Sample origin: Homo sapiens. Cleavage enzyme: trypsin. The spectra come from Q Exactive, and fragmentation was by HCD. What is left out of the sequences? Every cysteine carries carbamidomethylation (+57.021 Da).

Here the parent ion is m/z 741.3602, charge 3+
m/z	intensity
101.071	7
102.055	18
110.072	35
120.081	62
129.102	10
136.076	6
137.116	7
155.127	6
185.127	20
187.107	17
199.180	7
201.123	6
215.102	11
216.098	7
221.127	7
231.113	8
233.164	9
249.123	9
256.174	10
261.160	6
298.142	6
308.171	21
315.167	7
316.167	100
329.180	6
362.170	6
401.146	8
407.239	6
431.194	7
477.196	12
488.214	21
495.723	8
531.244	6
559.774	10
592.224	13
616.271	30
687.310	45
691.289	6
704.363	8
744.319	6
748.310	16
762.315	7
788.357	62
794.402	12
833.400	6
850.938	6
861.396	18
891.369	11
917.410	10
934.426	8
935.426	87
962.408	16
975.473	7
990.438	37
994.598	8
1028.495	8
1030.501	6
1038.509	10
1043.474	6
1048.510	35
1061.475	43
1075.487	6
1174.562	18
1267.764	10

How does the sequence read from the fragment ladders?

The precursor appears at m/z 741.3602 with charge 3+; its neutral mass is 2221.059 Da.

Stepping through the y ions from the C-terminus, beginning from water plus a proton (19.018):
y1 185.127: +166.109 = R(+10.01)
y2 316.167: +131.040 = M
y3 431.194: +115.027 = D
y4 488.214: +57.020 = G
y5 616.271: +128.057 = Q
y6 687.310: +71.039 = A
y7 788.357: +101.047 = T
y8 935.426: +147.069 = F
y9 1048.510: +113.084 = L/I
Remainder from the last y ion to MH+: 1173.56 = a stretch that the mass alone does not identify

Reading from the N-terminal end, the b series starts at a proton (1.007):
b? 691.289: +690.282 = a stretch that the mass alone does not identify
b? 748.310: +57.021 = G
b? 861.396: +113.086 = L/I
b? 990.438: +129.042 = E
b? 1061.475: +71.037 = A
b? 1174.562: +113.087 = L/I

Together the steps give (690.282 Da)GLEALLFTAQGDMR(+10), with each open stretch written as its mass. Leu and Ile weigh the same, so both are written L.

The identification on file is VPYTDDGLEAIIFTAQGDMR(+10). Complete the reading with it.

VPYTDD accounts for the 690.282 gap (calc. 690.286).
Calculated mass 2221.060 Da; observed 2221.059 Da.

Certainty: firm
Peak identities: 101.071 [Imm-Q] | 102.055 [Imm-E] | 120.081 [Imm-F] | 136.076 [Imm-Y] | 185.127 [y(1)+] | 216.098 [y(3)++] | 221.127 [FT-CO internal] | 231.113 [FT-H2O internal] | 233.164 [IF-CO internal] | 249.123 [FT internal] | 261.160 [IF internal] | 316.167 [y(2)+] | 362.170 [PYT internal] | 431.194 [y(3)+] | 477.196 [PYTD internal] | 488.214 [y(4)+] | 592.224 [PYTDD internal] | 616.271 [y(5)+] | 687.310 [y(6)+] | 691.289 [b(6)+] | 748.310 [b(7)+] | 788.357 [y(7)+] | 833.400 [a(8)+] | 861.396 [b(8)+] | 917.410 [y(8)-H2O+] | 935.426 [y(8)+] | 990.438 [b(9)+] | 1030.501 [y(9)-H2O+] | 1043.474 [b(10)-H2O+] | 1048.510 [y(9)+] | 1061.475 [b(10)+] | 1174.562 [b(11)+]